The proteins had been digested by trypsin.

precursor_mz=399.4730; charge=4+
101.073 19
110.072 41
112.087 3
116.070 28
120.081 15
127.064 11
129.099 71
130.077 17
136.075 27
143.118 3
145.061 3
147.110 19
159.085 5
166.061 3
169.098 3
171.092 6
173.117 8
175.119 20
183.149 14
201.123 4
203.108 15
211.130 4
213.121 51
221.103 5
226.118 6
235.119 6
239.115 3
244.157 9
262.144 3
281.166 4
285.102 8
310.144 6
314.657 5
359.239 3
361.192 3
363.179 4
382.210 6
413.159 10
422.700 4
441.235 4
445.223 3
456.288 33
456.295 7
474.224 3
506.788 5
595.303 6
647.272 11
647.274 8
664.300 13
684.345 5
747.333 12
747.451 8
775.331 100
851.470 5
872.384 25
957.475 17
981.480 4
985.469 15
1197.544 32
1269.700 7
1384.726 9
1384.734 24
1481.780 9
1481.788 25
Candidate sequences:
- LPDKEHQYKPAIR - almost certain, 99%
Modified residues: none | Calculated monoisotopic mass: 1593.8627 Da | Precursor error: +0.1 ppm | Explained intensity: 21% | Bonds covered: 8 of 12 | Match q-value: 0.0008 | Measured neutral mass: 1593.863 Da | Order not shown by the fragments: K4-E5, H6-Q7, Y8-K9, A11-I12
Interpreted peaks: 110.072 (immonium H), 136.075 (immonium Y), 1481.788 (y12), 1384.734 (y11), 175.119 (y1), 183.149 (a2), 747.451 (y6), 456.295 (y4), 1269.700 (y10), 506.788 (y8²⁺), 112.087 (immonium R-NH3), 359.239 (y3)